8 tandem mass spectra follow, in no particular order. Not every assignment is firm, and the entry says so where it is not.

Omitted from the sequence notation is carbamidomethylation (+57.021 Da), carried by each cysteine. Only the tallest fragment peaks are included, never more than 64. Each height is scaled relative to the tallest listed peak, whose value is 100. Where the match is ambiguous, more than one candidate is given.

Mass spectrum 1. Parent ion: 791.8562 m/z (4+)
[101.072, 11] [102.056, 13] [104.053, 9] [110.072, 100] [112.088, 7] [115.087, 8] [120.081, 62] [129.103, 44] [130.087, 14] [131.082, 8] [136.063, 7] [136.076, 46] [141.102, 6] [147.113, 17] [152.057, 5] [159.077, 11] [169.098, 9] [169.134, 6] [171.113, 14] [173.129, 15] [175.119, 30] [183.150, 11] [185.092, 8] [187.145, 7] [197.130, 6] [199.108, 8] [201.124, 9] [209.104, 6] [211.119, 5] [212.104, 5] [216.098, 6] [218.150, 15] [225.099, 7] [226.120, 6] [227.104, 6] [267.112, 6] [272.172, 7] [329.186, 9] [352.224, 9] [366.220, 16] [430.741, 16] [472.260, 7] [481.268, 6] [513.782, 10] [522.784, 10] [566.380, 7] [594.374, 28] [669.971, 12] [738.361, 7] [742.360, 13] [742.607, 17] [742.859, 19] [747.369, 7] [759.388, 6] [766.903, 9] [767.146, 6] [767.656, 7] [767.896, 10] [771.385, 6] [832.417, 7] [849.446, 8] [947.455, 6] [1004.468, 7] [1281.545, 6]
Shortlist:
#1 QRVPLHET[Phospho]TVANTEAHPETDTDMYEAK picked at isotope +1 (outside chance)
#2 QRVPLHETT[Phospho]VANTEAHPETDTDMYEAK picked at isotope +1 (outside chance)
#3 QRVPLHETTVANTEAHPETDTDMY[Phospho]EAK picked at isotope +1 (outside chance)
#4 QRVPLHETTVANTEAHPETDT[Phospho]DMYEAK picked at isotope +1 (outside chance)
The doubt is over which residue is modified.
Peaks accounted for, assuming the first: [(147.113, "y1"), (218.150, "y2"), (594.374, "b5"), (366.220, "b6²⁺"), (430.741, "b7²⁺"), (129.103, "y1-H2O"), (130.087, "y1-NH3"), (201.124, "y2-NH3"), (329.186, "y3-H2O"), (472.260, "b8-H3PO4²⁺"), (522.784, "b9-H3PO4²⁺"), (101.072, "a1"), (566.380, "a5"), (102.056, "immonium E"), (104.053, "immonium M"), (110.072, "immonium H"), (112.088, "immonium R-NH3"), (136.076, "immonium Y")]

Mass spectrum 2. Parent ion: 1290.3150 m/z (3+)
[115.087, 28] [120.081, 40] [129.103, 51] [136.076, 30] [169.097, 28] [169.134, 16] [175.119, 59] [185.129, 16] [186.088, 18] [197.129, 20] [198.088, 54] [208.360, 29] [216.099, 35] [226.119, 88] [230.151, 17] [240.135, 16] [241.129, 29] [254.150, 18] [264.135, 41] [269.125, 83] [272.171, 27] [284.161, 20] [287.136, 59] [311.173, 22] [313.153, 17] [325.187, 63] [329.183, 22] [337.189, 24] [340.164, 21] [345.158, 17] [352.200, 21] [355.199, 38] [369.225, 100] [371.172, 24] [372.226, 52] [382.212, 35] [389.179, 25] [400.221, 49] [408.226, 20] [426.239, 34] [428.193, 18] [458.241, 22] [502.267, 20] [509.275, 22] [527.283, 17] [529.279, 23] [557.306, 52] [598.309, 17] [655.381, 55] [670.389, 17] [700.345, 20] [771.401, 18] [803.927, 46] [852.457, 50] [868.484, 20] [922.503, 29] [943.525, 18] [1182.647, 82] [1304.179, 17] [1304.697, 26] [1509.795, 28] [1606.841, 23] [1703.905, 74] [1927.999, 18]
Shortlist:
#1 AGSALFGGGANAGLPQVTTKPTS[Phospho]PPPTEPAAATTTSLPPR picked at isotope +2 (uncertain)
#2 AGSALFGGGANAGLPQVT[Phospho]TKPTSPPPTEPAAATTTSLPPR picked at isotope +2 (outside chance)
#3 AGSALFGGGANAGLPQVTT[Phospho]KPTSPPPTEPAAATTTSLPPR picked at isotope +2 (outside chance)
The doubt is over which residue is modified.
Protein: DUF4045 domain-containing protein (NCU00219, Q7RXK8) | Species: Neurospora crassa
Peaks accounted for, assuming the first: [(175.119, "y1"), (272.171, "y2"), (369.225, "y3"), (670.389, "y6"), (943.525, "y9"), (1182.647, "y12"), (1509.795, "y15"), (1606.841, "y16"), (803.927, "y16²⁺"), (1703.905, "y17"), (852.457, "y17²⁺"), (216.099, "b3"), (287.136, "b4"), (400.221, "b5"), (352.200, "y3-NH3"), (198.088, "b3-H2O"), (269.125, "b4-H2O"), (382.212, "b5-H2O"), (529.279, "b6-H2O"), (700.345, "b9-H2O"), (372.226, "a5"), (169.097, "int(PA)"), (185.129, "int(AL)"), (186.088, "int(AN)"), (226.119, "int(PQ)"), (230.151, "int(TK)"), (240.135, "int(PAA)"), (311.173, "int(PAAA)"), (325.187, "int(PQV)"), (329.183, "int(QVT)"), (426.239, "int(PQVT)"), (527.283, "int(PQVTT)"), (655.381, "int(PQVTTK)"), (120.081, "immonium F")]

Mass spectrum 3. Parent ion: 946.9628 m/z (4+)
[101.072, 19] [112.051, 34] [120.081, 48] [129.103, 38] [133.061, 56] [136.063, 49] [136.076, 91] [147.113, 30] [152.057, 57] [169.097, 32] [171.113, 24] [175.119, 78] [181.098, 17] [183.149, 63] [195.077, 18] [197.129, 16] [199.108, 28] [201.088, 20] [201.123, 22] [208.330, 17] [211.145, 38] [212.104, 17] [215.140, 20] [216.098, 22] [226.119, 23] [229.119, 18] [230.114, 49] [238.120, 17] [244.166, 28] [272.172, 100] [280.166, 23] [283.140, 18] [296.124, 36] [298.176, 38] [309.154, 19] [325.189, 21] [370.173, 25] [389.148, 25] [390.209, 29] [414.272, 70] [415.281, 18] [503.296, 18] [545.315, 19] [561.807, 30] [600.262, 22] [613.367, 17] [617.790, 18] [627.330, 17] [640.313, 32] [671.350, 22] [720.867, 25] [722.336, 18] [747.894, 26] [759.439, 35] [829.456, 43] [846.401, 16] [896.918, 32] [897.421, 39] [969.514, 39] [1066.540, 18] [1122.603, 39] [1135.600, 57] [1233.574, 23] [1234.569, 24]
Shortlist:
#1 TEPGSQPTPTPAPINTAIPSGM[Oxidation]VGVQATGT[Phospho]PTQISQR picked at isotope +1 (uncertain)
#2 TEPGSQPT[Phospho]PTPAPINTAIPSGM[Oxidation]VGVQATGTPTQISQR picked at isotope +1 (outside chance)
#3 TEPGSQPTPT[Phospho]PAPINTAIPSGM[Oxidation]VGVQATGTPTQISQR picked at isotope +1 (outside chance)
The doubt is over which residue is modified.
Peaks accounted for, assuming the first: [(175.119, "y1"), (390.209, "y3"), (503.296, "y4"), (829.456, "y7"), (600.262, "b6"), (969.514, "y9-H3PO4"), (101.072, "immonium Q")]

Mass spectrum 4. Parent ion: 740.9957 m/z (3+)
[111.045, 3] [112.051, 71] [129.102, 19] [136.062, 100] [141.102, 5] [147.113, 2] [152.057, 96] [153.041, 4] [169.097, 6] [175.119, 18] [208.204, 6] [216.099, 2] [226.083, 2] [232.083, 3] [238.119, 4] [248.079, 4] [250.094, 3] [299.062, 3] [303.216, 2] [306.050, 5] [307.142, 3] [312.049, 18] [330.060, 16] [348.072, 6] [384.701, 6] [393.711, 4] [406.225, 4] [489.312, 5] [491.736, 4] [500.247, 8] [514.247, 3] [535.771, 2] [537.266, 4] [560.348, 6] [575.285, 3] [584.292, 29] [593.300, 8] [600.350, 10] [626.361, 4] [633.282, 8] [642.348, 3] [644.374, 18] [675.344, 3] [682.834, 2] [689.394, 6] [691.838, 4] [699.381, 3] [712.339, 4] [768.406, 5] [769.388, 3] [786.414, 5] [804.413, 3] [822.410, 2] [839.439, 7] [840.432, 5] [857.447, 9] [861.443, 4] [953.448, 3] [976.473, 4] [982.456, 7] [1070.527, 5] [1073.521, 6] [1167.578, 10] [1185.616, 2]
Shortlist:
#1 KLQNTNSAPAS[Phospho]S[Phospho]GDEASVKR picked at isotope +1 (secure)
Chemical formula: C83H144N28O39P2 | Backbone bonds with an ion: 10 of 19 | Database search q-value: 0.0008 | Protein: Signal recognition particle receptor subunit alpha homolog (NCU11187, A7UVV7) | Species: Neurospora crassa
Peaks accounted for: [(175.119, "y1"), (303.216, "y2"), (489.312, "y4"), (560.348, "y5"), (689.394, "y6"), (804.413, "y7"), (861.443, "y8"), (699.381, "b6"), (786.414, "b7"), (393.711, "b7²⁺"), (857.447, "b8"), (633.282, "y12-H3PO4²⁺"), (768.406, "b7-H2O"), (769.388, "b7-NH3"), (384.701, "b7-H2O²⁺"), (839.439, "b8-H2O"), (840.432, "b8-NH3")]

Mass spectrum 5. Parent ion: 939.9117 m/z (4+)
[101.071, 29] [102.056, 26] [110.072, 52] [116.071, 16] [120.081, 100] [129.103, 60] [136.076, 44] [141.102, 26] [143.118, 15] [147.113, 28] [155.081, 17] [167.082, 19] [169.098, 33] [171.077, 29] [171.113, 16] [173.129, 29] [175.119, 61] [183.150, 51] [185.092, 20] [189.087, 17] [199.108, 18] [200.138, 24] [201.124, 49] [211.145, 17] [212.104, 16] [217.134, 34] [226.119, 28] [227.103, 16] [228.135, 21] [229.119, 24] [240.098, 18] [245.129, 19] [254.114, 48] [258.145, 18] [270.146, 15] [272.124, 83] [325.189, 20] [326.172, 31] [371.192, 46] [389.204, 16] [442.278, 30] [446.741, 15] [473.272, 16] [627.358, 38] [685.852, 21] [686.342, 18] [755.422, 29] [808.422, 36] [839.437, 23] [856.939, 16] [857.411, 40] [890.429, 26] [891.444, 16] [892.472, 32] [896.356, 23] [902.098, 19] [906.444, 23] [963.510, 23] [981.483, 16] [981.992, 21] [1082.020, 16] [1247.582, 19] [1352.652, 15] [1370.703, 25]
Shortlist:
#1 STTVVS[Phospho]EGNPLDESMS[Phospho]PTAHANPYFAHQGQPGLR picked at isotope +1 (uncertain)
#2 STTVVS[Phospho]EGNPLDES[Phospho]MSPTAHANPYFAHQGQPGLR picked at isotope +1 (outside chance)
#3 STTVVSEGNPLDES[Phospho]MS[Phospho]PTAHANPYFAHQGQPGLR picked at isotope +1 (outside chance)
The doubt is over which residue is modified.
Peaks accounted for, assuming the first: [(175.119, "y1"), (442.278, "y4"), (627.358, "y6"), (755.422, "y7"), (892.472, "y8"), (446.741, "y8²⁺"), (963.510, "y9"), (1370.703, "y12"), (685.852, "y12²⁺"), (981.483, "y18²⁺"), (189.087, "b2"), (389.204, "b4"), (171.077, "b2-H2O"), (272.124, "b3-H2O"), (371.192, "b4-H2O"), (686.342, "b7-H3PO4"), (143.118, "int(GL-CO)"), (155.081, "int(PG)"), (171.113, "int(GL)"), (173.129, "int(TV-CO)"), (183.150, "int(PL-CO)"), (199.108, "int(PT)"), (201.124, "int(TV)"), (211.145, "int(PL)"), (212.104, "int(NP)"), (226.119, "int(QP)"), (229.119, "int(LD)"), (270.146, "int(PTA)"), (325.189, "int(NPL)"), (326.172, "int(PLD)"), (101.071, "immonium Q"), (102.056, "immonium E"), (110.072, "immonium H"), (120.081, "immonium F"), (136.076, "immonium Y"), (981.992, "y18²⁺ iso1")]

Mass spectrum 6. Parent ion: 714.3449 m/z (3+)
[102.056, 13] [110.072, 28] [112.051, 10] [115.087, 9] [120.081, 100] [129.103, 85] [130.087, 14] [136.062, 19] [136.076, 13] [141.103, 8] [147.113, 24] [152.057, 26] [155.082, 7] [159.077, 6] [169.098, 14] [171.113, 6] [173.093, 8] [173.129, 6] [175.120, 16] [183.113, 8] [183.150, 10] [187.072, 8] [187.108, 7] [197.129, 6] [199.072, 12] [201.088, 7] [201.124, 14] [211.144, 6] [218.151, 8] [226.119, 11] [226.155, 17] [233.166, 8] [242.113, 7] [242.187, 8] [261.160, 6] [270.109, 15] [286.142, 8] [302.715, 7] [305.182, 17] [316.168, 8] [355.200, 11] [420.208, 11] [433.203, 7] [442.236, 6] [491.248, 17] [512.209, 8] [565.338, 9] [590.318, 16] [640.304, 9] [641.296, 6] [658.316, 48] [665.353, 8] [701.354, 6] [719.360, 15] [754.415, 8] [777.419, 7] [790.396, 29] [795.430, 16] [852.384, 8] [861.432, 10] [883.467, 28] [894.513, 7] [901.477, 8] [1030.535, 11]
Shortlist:
#1 LSAT[Phospho]PITEVADTAAEVADSAK picked at isotope +1 (favoured)
#2 LSATPITEVADT[Phospho]AAEVADSAK picked at isotope +1 (outside chance)
#3 LSATPIT[Phospho]EVADTAAEVADSAK picked at isotope +1 (outside chance)
The doubt is over which residue is modified.
Protein: AMP-activated protein kinase glycogen-binding domain-containing protein (NCU06247, Q7SBR0) | Species: Neurospora crassa
Peaks accounted for, assuming the first: [(147.113, "y1"), (218.151, "y2"), (305.182, "y3"), (420.208, "y4"), (491.248, "y5"), (590.318, "y6"), (719.360, "y7"), (790.396, "y8"), (861.432, "y9"), (201.124, "b2"), (129.103, "y1-H2O"), (130.087, "y1-NH3"), (701.354, "y7-H2O"), (183.113, "b2-H2O"), (355.200, "b4-H3PO4"), (565.338, "b6-H3PO4"), (795.430, "b8-H3PO4"), (173.129, "a2"), (286.142, "int(VAD)"), (102.056, "immonium E")]

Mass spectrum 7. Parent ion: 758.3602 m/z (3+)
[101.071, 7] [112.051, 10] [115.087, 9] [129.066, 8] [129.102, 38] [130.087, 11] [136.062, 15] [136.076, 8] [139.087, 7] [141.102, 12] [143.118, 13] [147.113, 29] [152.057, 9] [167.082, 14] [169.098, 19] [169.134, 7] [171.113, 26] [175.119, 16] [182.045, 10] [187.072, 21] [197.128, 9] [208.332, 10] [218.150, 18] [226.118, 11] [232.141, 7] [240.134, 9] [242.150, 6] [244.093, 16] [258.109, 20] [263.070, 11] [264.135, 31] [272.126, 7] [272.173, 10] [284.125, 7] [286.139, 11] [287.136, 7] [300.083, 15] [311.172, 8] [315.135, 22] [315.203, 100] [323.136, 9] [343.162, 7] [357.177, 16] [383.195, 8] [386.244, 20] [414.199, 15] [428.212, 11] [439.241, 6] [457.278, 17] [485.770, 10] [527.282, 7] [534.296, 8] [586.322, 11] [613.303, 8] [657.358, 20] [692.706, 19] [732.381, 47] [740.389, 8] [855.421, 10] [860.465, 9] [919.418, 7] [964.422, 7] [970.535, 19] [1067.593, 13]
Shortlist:
#1 RNSVSS[Phospho]PQIS[Phospho]PVKPAFQNR picked at isotope +1 (outside chance)
#2 RNS[Phospho]VSSPQIS[Phospho]PVKPAFQNR picked at isotope +1 (outside chance)
#3 RNSVS[Phospho]SPQIS[Phospho]PVKPAFQNR picked at isotope +1 (outside chance)
The doubt is over which residue is modified.
Peaks accounted for, assuming the first: [(175.119, "y1"), (732.381, "y6"), (860.465, "y7"), (439.241, "b4-H2O"), (264.135, "b5-NH3²⁺"), (613.303, "b6-H3PO4"), (919.418, "b16-H2O²⁺"), (101.071, "immonium Q")]

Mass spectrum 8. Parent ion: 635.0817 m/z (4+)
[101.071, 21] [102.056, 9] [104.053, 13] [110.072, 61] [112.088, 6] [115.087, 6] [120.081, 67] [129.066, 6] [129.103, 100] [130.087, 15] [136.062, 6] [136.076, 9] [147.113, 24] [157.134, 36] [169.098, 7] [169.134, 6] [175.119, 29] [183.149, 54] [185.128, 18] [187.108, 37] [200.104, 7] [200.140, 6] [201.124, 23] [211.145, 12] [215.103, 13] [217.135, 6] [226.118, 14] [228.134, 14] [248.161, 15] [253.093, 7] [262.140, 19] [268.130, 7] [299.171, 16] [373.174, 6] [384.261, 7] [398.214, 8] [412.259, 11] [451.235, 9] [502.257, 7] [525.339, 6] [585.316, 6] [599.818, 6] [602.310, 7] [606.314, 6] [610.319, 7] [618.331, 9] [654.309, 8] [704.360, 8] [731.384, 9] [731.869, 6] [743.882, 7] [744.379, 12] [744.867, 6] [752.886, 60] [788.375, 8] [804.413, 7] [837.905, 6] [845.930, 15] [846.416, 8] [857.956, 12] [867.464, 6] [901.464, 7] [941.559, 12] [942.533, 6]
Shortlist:
#1 AIGGIIAQPIPSTIQEHSARPGS[Phospho]R picked at isotope +1 (uncertain)
#2 AIGGIIAQPIPSTIQEHS[Phospho]ARPGSR picked at isotope +1 (outside chance)
#3 AIGGIIAQPIPS[Phospho]TIQEHSARPGSR picked at isotope +1 (outside chance)
#4 AIGGIIAQPIPST[Phospho]IQEHSARPGSR picked at isotope +1 (outside chance)
The doubt is over which residue is modified.
Protein: Spc7 kinetochore protein domain-containing protein (NCU03103, Q7SFZ1) | Species: Neurospora crassa
Peaks accounted for, assuming the first: [(175.119, "y1"), (185.128, "b2"), (299.171, "b4"), (412.259, "b5"), (525.339, "b6"), (398.214, "y4-H3PO4"), (610.319, "y11-H3PO4²⁺"), (704.360, "y13-H3PO4²⁺"), (752.886, "y14-H3PO4²⁺"), (857.956, "y16-H3PO4²⁺"), (157.134, "a2"), (384.261, "a5"), (228.134, "int(IGG)"), (101.071, "immonium Q"), (102.056, "immonium E"), (110.072, "immonium H"), (112.088, "immonium R-NH3")]

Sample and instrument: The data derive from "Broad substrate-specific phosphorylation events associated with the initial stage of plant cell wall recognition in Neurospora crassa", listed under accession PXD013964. The sample comes from Neurospora crassa. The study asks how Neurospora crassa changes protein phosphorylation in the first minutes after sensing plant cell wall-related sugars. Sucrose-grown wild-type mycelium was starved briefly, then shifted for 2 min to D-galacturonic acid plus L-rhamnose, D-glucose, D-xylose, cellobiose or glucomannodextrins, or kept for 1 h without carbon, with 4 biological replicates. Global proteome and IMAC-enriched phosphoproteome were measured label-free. The protease used was trypsin. Note that the instrument was Q Exactive.